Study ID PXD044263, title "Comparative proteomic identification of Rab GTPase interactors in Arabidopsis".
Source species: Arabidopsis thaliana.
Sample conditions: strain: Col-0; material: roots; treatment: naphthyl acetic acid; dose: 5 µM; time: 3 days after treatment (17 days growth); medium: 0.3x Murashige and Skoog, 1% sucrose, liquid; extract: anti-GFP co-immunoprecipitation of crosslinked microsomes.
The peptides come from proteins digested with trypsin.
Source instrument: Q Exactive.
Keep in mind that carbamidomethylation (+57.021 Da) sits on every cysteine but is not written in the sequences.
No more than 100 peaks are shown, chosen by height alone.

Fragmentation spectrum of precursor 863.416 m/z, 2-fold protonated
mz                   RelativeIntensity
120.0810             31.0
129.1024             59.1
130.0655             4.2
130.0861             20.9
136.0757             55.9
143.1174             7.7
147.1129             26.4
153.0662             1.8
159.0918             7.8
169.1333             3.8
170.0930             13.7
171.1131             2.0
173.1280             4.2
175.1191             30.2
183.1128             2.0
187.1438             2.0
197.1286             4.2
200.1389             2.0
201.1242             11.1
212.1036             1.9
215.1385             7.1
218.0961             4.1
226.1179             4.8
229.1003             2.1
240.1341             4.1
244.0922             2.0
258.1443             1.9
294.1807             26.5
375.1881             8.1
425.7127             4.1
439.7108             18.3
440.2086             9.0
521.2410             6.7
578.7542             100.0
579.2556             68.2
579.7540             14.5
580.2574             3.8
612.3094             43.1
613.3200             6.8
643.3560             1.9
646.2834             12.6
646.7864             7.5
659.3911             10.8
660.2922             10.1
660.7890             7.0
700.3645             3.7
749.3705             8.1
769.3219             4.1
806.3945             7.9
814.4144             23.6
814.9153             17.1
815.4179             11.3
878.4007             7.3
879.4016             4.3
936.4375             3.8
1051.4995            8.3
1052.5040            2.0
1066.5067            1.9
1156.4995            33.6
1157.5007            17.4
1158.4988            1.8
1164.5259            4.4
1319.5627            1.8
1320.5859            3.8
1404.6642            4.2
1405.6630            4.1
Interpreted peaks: 147.1129 y1 +K, 294.1807 y2 +F, 612.3094 b5, 749.3705 b6 +H, 375.1881 b6++, 439.7108 b7++ +E, 521.2410 b8++ +Y, 1156.4995 b9 +D, 578.7542 b9++, 1319.5627 b10 +Y, 660.2922 b10++, 129.1024 y1-H2O, 130.0861 y1-NH3, 120.0810 imm(F), 136.0757 imm(Y), 440.2086 b7++ 13C, 579.2556 b9++ 13C, 579.7540 b9++ 13C2, 580.2574 b9++ 13C3, 660.7890 b10++ 13C, 1157.5007 b9 13C, 1158.4988 b9 13C2
Putative peptide: [Acetyl]-ANRIDHEYDYLFK (near certain)
Modified residues: acetylation on the N-terminus
Formula: C79H112N20O24
Cleavages seen: 8 of 12
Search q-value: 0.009
Taxon: Arabidopsis thaliana